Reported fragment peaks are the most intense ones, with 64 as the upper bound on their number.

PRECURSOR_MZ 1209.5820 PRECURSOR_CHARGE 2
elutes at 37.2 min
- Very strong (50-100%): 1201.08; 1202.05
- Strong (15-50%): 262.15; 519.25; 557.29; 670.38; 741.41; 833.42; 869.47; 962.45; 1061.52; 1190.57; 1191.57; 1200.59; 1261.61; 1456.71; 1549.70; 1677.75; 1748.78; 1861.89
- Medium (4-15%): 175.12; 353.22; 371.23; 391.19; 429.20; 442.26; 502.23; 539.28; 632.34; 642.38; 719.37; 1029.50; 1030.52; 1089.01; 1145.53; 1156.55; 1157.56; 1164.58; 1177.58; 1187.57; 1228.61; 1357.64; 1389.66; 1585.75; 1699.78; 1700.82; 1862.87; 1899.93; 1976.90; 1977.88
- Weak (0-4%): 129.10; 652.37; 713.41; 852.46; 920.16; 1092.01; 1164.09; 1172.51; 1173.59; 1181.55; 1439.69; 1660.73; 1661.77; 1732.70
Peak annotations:
175.12 → y(1)
262.15 → y(2)
391.19 → y(3)
519.25 → y(4)
632.34 → y(5)
719.37 → y(6)
833.42 → y(7)
962.45 → y(8)
1061.52 → y(9)
1190.57 → y(10)
1261.61 → y(11)
1389.66 → y(12)
1549.70 → y(13)
1677.75 → y(14)
1748.78 → y(15)
1861.89 → y(16)
1976.90 → y(17)
1145.53 → y(20)++
371.23 → b(3)
442.26 → b(4)
557.29 → b(5)
670.38 → b(6)
741.41 → b(7)
869.47 → b(8)
1029.50 → b(9)
1157.56 → b(10)
1228.61 → b(11)
1357.64 → b(12)
1456.71 → b(13)
1585.75 → b(14)
1899.93 → b(17)
502.23 → y(4)-NH3
1660.73 → y(14)-NH3
353.22 → b(3)-H2O
539.28 → b(5)-H2O
652.37 → b(6)-H2O
1439.69 → b(13)-NH3
642.38 → a(6)
1201.08 → prec-NH3++
429.20 → int. LEAD
1191.57 → y(10) isotope
Matches:
#1 KLEADIAQC[Carbamidomethyl]QAEVENSIQESR (confidence 0.99)
Mods: carbamidomethylation on C9 | Elemental formula: C98H164N30O39S | Theoretical neutral mass: 2417.1493 Da | Precursor error: +0.1 ppm | Share of listed intensity explained: 79% | Bonds covered: 19 of 20 | Measured neutral mass: 2417.149 Da

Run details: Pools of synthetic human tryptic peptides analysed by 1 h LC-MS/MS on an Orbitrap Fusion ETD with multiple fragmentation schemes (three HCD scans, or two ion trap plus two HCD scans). Sample conditions: run type: standard. These are HCD spectra. Material: synthetic peptides.